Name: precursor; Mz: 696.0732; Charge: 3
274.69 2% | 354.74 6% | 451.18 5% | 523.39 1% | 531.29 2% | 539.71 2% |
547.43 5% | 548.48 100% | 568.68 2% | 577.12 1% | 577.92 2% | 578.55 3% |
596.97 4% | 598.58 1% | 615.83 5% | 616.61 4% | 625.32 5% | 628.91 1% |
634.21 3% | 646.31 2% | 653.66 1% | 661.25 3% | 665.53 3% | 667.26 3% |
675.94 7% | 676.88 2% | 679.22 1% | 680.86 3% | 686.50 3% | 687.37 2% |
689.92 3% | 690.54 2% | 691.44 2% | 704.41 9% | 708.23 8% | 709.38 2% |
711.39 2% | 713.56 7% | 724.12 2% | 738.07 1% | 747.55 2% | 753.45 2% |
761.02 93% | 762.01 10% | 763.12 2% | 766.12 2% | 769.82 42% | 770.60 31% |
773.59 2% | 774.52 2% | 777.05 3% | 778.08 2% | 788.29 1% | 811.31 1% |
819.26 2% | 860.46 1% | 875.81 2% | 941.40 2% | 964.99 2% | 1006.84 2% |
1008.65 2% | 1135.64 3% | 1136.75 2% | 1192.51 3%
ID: (itraq8)-FSTGNIETLGTLPK(itraq8) - near certain, 99%
Elemental formula: C80[13C]14H156N22[15N]2O28 | Calculated monoisotopic mass: 2085.1931 Da | Precursor error: +2.2 ppm | Explained intensity: 61% | Species: Saccharomyces cerevisiae
Fragment assignments: [(451.18, "y1"), (548.48, "y2"), (568.68, "b8-H2O²⁺"), (577.92, "b8²⁺"), (625.32, "b9-H2O²⁺"), (634.21, "b9²⁺"), (661.25, "y3"), (704.41, "b11-H2O²⁺"), (761.02, "b12-H2O²⁺"), (769.82, "b12²⁺")]

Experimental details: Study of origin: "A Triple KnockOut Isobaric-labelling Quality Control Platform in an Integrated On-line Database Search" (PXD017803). The sample was obtained from Saccharomyces cerevisiae. Yeast digests labelled with TMTpro following the SL-TMT protocol; analysed on Orbitrap Fusion/Fusion Lumos by real-time search SPS-MS3 or high-resolution MS2. The proteins underwent trypsin digestion. Fragmentation mode: CID. Fragments were measured at unit resolution, so match them within 0.5 m/z.